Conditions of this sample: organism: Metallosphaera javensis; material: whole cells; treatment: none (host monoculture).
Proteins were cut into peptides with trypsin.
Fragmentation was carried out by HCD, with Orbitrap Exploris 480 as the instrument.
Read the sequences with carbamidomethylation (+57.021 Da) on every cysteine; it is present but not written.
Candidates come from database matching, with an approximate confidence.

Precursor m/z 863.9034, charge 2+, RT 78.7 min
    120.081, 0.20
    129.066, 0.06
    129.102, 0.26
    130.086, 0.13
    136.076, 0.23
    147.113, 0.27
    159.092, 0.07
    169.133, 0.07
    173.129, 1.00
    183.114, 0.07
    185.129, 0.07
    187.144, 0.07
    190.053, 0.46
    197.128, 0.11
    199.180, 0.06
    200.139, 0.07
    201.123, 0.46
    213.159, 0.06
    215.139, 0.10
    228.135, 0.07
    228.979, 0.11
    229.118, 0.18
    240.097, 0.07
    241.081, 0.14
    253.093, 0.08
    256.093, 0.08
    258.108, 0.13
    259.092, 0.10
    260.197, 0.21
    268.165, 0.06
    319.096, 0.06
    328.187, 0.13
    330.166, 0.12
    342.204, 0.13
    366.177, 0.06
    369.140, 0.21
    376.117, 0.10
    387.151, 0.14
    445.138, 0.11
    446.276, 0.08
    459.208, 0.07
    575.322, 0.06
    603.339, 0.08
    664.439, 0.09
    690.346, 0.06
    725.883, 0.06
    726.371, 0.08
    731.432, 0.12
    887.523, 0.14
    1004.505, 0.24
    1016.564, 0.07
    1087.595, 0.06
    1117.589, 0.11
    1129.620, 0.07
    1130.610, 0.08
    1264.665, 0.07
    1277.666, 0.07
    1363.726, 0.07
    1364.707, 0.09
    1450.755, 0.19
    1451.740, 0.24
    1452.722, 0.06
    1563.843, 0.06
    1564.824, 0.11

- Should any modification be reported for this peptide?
  Yes, acetylation on the N-terminus and oxidation on M1.

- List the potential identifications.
  [+42.0106]-M[+15.9949]EGSFISNLDEWIK - confident, 99%

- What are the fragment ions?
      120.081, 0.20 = imm(F)
    129.066, 0.06 = n/a
    129.102, 0.26 = y1-H2O
    130.086, 0.13 = y1-NH3
    136.076, 0.23 = n/a
    147.113, 0.27 = y1
    159.092, 0.07 = imm(W)
    169.133, 0.07 = n/a
    173.129, 1.00 = n/a
    183.114, 0.07 = n/a
    185.129, 0.07 = n/a
    187.144, 0.07 = n/a
    190.053, 0.46 = b1
    197.128, 0.11 = n/a
    199.180, 0.06 = n/a
    200.139, 0.07 = n/a
    201.123, 0.46 = n/a
    213.159, 0.06 = n/a
    215.139, 0.10 = n/a
    228.135, 0.07 = n/a
    228.979, 0.11 = n/a
    229.118, 0.18 = n/a
    240.097, 0.07 = n/a
    241.081, 0.14 = n/a
    253.093, 0.08 = n/a
    256.093, 0.08 = n/a
    258.108, 0.13 = n/a
    259.092, 0.10 = n/a
    260.197, 0.21 = y2
    268.165, 0.06 = n/a
    319.096, 0.06 = b2
    328.187, 0.13 = n/a
    330.166, 0.12 = n/a
    342.204, 0.13 = n/a
    366.177, 0.06 = n/a
    369.140, 0.21 = n/a
    376.117, 0.10 = b3
    387.151, 0.14 = n/a
    445.138, 0.11 = b4-H2O
    446.276, 0.08 = y3
    459.208, 0.07 = n/a
    575.322, 0.06 = y4
    603.339, 0.08 = n/a
    664.439, 0.09 = n/a
    690.346, 0.06 = y5
    725.883, 0.06 = n/a
    726.371, 0.08 = n/a
    731.432, 0.12 = n/a
    887.523, 0.14 = n/a
    1004.505, 0.24 = y8
    1016.564, 0.07 = n/a
    1087.595, 0.06 = n/a
    1117.589, 0.11 = y9
    1129.620, 0.07 = n/a
    1130.610, 0.08 = n/a
    1264.665, 0.07 = y10
    1277.666, 0.07 = n/a
    1363.726, 0.07 = n/a
    1364.707, 0.09 = n/a
    1450.755, 0.19 = n/a
    1451.740, 0.24 = n/a
    1452.722, 0.06 = n/a
    1563.843, 0.06 = n/a
    1564.824, 0.11 = n/a

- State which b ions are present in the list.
  b1, b2 and b3.